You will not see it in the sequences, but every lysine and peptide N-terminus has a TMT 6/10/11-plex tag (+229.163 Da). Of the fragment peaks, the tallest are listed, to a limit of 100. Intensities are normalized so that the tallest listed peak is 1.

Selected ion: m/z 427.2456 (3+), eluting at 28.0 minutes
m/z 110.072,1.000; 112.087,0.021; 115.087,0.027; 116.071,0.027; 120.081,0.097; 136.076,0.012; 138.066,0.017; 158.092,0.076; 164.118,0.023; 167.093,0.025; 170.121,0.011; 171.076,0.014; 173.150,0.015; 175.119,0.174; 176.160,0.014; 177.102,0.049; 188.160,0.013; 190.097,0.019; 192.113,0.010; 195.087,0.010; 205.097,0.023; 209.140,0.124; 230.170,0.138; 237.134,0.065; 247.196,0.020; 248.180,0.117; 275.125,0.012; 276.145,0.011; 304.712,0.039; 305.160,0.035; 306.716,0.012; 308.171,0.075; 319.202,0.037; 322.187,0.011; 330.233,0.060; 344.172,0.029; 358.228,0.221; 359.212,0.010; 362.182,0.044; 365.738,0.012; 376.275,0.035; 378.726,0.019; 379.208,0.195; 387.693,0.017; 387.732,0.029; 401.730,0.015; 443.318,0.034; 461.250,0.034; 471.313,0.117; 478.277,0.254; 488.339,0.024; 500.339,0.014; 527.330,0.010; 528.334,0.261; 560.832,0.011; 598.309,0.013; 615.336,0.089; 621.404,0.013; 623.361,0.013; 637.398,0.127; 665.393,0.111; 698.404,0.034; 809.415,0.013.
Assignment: QLGHHVGFR
Match confidence: very strong, 99%
Not ruled out: -
PTMs: only the fixed ones
Neutral mass: 1278.715 Da
Labelled peaks: imm H 110.07, imm R-NH3 112.09, imm F 120.08, y1-NH3 158.09, internal-GH-CO 167.09, y1 175.12, internal-GF-CO 177.10, internal-GH 195.09, internal-GF 205.10, internal-HV-CO 209.14, whole tag 230.17, internal-HV 237.13, internal-HH 275.13, y2-NH3 305.16, y5²⁺ 308.17, y2 322.19, a1 330.23, b1 358.23, y3-NH3 362.18, y3 379.21, b5²⁺ 401.73, a2 443.32, y4-NH3 461.25, b2 471.31, y4 478.28, a3 500.34, b3 528.33, y5-NH3 598.31, y5 615.34, a4 637.40, b4 665.39, y7 809.42

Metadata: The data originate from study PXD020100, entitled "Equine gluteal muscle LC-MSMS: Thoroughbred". Sample origin: Equus caballus. The study asks which muscle proteins and pathways underlie susceptibility to recurrent exertional rhabdomyolysis in Thoroughbred racehorses. Gluteus medius biopsies from race-trained mares taken after exercise were compared between healthy controls and RER-susceptible horses (between episodes) by TMT-labelled quantitative proteomics; dantrolene-treated susceptible horses were studied by RNA-seq. The single deposited run is a merged TMT11 multiplex containing all samples. Experimental condition: strain: Thoroughbred; material: gluteus medius muscle; mixed groups: 5 RER-susceptible and 5 control horses in one TMT11 multiplex. The protease here was trypsin. Mass spectrometer used: Q Exactive HF.